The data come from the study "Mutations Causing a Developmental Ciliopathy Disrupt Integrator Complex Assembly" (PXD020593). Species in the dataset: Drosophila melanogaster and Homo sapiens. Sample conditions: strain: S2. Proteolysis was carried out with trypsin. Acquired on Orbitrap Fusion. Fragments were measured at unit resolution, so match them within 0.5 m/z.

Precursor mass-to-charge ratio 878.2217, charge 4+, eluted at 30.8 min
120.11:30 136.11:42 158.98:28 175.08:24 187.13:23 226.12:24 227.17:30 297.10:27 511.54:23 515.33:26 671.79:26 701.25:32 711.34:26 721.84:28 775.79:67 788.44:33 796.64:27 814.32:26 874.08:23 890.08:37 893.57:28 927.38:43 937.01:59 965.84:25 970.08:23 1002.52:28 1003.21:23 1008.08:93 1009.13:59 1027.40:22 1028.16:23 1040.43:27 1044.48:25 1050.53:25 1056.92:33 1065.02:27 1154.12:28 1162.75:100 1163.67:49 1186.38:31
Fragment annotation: y_1 (175.08) | y_4 (515.33) | y_6 (701.25) | y_7 (814.32) | y_18(2+) (1008.08) | y_21(2+) (1162.75) | y_21(3+) (775.79) | y_24(3+) (890.08) | y_26(3+) (965.84) | y_29(3+) (1056.92) | b_12 (1186.38) | b_27(3+) (937.01) | b_3-H2O (226.12) | b_11-NH3 (1040.43) | y_16-H2O(2+) or b_26-H2O(3+) (893.57) | y_25(3+) or b_10-NH3 (927.38) | y_21-NH3(2+) or y_21-H2O(2+) (1154.12)
Best match: VGSVSGQDITLEPVLPNKPNVLDDAHLADNLIR
Match confidence: highly likely, 90%
Competing matches: none close
PTMs: none | Calculated monoisotopic mass: 3508.8526 Da | Mass error: +1.5 ppm | Intensity explained: 51% | Backbone bonds with an ion: 9 of 32